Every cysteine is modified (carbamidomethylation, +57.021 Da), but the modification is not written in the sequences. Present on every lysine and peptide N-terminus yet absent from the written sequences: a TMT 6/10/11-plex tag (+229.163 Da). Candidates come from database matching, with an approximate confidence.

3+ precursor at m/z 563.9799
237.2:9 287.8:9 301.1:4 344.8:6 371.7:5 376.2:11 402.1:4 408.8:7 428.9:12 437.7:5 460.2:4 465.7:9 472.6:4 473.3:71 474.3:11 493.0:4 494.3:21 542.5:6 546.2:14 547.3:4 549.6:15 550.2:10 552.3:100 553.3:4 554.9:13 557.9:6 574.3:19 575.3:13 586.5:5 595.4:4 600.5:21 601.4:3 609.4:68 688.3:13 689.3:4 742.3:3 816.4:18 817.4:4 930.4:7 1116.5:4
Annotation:
237.2  y_2^2+
287.8  y_3^2+
371.7  y_5-H2O^2+
376.2  y_1
408.8  b_5^2+
428.9  y_6-H2O^2+
437.7  y_6^2+
465.7  b_6^2+
473.3  y_2
474.3  y_2 isotope
494.3  b_7^2+
557.9  precursor-H2O^3+
574.3  y_3
600.5  b_9-H2O^2+
609.4  b_9^2+
688.3  b_4
689.3  b_4 isotope
816.4  b_5
817.4  b_5 isotope
930.4  b_6
1116.5  b_8
Candidates:
* DVMLQNGETPK	0.99
PTMs: only the fixed ones | Elemental formula: C67[13C]8H126N16[15N]2O23S | Bond coverage: 7 of 10 | Protein: Chromodomain-helicase-DNA-binding protein 4 (Chd4, Q6PDQ2) | Residues: 1674-1684 | Measured neutral mass: 1688.918 Da

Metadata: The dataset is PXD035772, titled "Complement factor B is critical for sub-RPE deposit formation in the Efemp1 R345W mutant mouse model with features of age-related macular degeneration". Biological source: Mus musculus. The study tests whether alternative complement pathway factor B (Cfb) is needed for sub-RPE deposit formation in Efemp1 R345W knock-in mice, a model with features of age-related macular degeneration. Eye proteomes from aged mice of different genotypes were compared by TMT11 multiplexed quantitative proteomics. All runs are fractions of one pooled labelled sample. Digestion of the proteins employed trypsin. Instrument: Orbitrap Fusion Lumos, CID. Fragment tolerance: 0.5 m/z.